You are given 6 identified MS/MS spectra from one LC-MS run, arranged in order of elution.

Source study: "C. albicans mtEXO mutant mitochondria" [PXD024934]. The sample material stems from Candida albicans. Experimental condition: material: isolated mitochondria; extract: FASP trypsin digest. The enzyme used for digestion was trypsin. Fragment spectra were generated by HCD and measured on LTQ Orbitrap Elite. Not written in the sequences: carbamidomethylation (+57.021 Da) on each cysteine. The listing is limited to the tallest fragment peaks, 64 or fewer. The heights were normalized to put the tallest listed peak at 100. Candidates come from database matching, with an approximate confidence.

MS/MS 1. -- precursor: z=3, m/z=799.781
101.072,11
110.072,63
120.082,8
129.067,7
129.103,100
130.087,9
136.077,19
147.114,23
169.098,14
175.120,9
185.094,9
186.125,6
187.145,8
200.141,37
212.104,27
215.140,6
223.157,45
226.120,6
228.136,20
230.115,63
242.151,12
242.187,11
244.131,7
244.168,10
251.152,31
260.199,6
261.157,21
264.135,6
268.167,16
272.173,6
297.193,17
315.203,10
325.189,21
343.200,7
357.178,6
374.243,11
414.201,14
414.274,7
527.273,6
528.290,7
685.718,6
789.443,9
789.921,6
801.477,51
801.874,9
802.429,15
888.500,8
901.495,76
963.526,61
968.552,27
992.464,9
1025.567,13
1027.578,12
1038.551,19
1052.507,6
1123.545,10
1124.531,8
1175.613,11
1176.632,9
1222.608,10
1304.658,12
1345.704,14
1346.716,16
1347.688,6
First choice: GATIKPAVLQIEHHPYLQQPR with an M+1 precursor (confidence 99%)
Monoisotopic mass: 2395.3124 Da | Share of listed intensity explained: 42%
Peak identities:
mz,ion
101.072,a2
110.072,immonium H
129.067,b2
136.077,immonium Y
175.120,y1
212.104,b3-H2O
230.115,b3
268.167,internal-PAV
272.173,y2
297.193,internal-KPA
315.203,a4
325.189,b4-H2O
343.200,b4
414.274,internal-ATIK
528.290,y4
901.495,y7
963.526,y16++
1027.578,y17++
1038.551,y8
1175.613,y9
1304.658,y10

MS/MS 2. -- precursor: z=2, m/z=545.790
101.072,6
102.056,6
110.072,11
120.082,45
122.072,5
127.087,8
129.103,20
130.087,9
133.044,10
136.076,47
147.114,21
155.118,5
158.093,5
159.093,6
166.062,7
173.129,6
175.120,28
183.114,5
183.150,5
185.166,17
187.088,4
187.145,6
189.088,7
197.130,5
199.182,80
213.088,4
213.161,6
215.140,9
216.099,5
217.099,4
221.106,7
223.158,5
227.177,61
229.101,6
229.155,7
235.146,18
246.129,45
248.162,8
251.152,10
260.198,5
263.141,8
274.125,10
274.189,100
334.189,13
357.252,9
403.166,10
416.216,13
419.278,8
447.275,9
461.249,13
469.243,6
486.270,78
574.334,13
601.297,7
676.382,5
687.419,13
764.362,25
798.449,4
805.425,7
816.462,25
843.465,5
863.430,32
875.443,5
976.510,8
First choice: CLELLSQAR with an M+1 precursor (confidence 90%)
Monoisotopic mass: 1088.5648 Da | Share of listed intensity explained: 19%
Peak identities:
mz,ion
101.072,immonium Q
102.056,immonium E
133.044,a1
158.093,y1-NH3
175.120,y1
246.129,a2
274.125,b2
403.166,b3
461.249,y4
574.334,y5
687.419,y6
798.449,y7-H2O
816.462,y7

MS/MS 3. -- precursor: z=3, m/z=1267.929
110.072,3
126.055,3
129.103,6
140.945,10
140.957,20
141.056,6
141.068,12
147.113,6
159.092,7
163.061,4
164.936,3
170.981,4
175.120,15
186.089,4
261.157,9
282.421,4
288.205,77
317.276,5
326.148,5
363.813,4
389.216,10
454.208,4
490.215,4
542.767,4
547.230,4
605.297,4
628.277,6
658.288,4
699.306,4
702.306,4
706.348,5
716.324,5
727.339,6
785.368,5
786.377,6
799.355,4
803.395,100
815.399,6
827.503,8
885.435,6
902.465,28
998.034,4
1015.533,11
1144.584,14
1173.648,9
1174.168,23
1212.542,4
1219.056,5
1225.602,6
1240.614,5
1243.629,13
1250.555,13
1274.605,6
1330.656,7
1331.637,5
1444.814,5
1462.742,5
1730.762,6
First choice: ISSN[Deamidated]GQQVTCVVQENAANDPNNQWEIVPTSEGANK with an M+2 precursor (confidence 85%); alternatively something else (confidence 15%)
Monoisotopic mass: 3798.7391 Da | Share of listed intensity explained: 45%
Peak identities:
mz,ion
129.103,y1-H2O
147.113,y1
159.092,immonium W
186.089,internal-GQ
261.157,y2
326.148,internal-PNN
389.216,y4
454.208,internal-PNNQ
605.297,y6
699.306,b7-NH3
706.348,y7
716.324,b7
785.368,y8-H2O
786.377,y8-NH3
803.395,y8
815.399,b8
885.435,y9-NH3
902.465,y9
1015.533,y10
1144.584,y11
1274.605,b12
1330.656,y12

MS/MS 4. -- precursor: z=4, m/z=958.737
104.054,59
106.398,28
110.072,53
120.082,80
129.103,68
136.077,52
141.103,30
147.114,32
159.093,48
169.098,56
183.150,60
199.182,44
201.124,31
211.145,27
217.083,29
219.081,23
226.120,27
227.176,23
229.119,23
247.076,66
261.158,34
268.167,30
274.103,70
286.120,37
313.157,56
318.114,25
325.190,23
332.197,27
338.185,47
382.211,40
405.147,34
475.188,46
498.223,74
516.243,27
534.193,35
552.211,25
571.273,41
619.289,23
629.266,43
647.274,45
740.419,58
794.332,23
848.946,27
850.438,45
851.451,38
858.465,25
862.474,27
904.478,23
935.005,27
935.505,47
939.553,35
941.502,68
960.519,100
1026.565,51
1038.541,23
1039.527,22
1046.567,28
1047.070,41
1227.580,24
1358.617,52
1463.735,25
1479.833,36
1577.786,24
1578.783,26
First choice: MDIDIYNQHEVPAVNPIWSEPLDKPQLNELANK with an M+1 precursor (confidence 85%); alternatively something else (confidence 15%)
Monoisotopic mass: 3829.8985 Da | Share of listed intensity explained: 37%
Peak identities:
mz,ion
104.054,immonium M
110.072,immonium H
129.103,y1-H2O
136.077,immonium Y
147.114,y1
159.093,immonium W
219.081,a2
247.076,b2
261.158,y2
268.167,internal-VPA
325.190,internal-NPI
332.197,y3
382.211,internal-PAVN
475.188,b4
740.419,y13++
941.502,y16++
1026.565,y9
1046.567,y18++
1047.070,y18++ isotope
1358.617,b11
1479.833,y13

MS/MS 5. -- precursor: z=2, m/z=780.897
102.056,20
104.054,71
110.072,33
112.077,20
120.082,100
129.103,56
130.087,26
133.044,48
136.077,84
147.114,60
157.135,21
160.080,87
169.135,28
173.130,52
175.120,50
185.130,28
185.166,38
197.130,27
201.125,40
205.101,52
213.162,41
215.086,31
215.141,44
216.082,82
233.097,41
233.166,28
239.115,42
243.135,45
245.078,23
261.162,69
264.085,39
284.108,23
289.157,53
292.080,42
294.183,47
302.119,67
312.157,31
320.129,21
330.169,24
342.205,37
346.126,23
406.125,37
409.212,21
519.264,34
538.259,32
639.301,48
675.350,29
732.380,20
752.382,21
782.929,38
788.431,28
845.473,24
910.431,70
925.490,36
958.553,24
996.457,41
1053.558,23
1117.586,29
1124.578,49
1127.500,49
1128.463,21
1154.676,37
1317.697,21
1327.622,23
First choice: CMNPVILLDEIDK with an M+1 precursor (confidence 90%)
Monoisotopic mass: 1558.7735 Da | Share of listed intensity explained: 20%
Peak identities:
mz,ion
102.056,immonium E
104.054,immonium M
129.103,y1-H2O
130.087,y1-NH3
133.044,a1
147.114,y1
264.085,a2
292.080,b2
406.125,b3
732.380,y6
845.473,y7
958.553,y8
1154.676,y10

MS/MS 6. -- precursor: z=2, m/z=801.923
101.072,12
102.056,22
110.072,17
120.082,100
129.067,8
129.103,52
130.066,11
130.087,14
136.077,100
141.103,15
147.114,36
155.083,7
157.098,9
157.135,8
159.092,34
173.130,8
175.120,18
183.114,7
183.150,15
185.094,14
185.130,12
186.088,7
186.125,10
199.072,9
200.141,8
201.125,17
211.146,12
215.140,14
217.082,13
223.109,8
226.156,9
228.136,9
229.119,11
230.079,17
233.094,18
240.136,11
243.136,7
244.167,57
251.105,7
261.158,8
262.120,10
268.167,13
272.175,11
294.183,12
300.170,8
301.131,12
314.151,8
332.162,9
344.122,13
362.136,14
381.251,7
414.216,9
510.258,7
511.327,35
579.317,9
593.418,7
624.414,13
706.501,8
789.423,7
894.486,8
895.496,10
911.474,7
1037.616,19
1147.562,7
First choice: YSEWNWILPGIPK (confidence 99%)
Monoisotopic mass: 1601.8242 Da | Share of listed intensity explained: 45%
Peak identities:
mz,ion
102.056,immonium E
129.103,y1-H2O
130.087,y1-NH3
136.077,immonium Y
147.114,y1
159.092,immonium W
223.109,a2
226.156,y2-H2O
233.094,b2-H2O
244.167,y2
251.105,b2
268.167,internal-LPG
362.136,b3-H2O
381.251,internal-ILPG
414.216,internal-NWI
511.327,y5
624.414,y6
1037.616,y9